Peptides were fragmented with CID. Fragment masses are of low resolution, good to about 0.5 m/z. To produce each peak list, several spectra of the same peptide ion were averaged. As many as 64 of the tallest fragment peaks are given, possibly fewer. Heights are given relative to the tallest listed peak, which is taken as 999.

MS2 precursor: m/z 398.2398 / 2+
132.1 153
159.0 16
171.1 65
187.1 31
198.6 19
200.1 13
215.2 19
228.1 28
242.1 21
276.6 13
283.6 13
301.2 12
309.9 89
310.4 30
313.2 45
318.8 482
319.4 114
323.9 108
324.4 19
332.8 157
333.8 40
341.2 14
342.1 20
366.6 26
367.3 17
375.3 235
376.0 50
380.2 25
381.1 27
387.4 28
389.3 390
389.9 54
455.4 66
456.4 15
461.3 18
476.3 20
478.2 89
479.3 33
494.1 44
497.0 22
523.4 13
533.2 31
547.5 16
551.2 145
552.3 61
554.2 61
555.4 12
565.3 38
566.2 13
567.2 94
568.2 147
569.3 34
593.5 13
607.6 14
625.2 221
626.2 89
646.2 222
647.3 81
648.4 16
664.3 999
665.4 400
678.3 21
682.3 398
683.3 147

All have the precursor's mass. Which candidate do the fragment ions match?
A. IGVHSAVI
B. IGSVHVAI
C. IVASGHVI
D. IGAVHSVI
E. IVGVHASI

D, IGAVHSVI. b and y ions matched in the spectrum: 12 for A, 10 for B, 7 for C, 16 for D and 5 for E.

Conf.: near certain
Fragment ions:
ion	m/z
y1	132.1
y4^2+	228.1
y5	554.2
y6	625.2
y7	682.3
b2	171.1
b3	242.1
b5	478.2
b6	565.3
b7	664.3
b7-H2O	646.2
b7^2+ or y7-H2O^2+	332.8
prec-H2O^2+	389.3
b5 iso1	479.3
b6 iso1	566.2
y6 iso1	626.2
b7-H2O iso1	647.3
b7 iso1	665.4
y7 iso1	683.3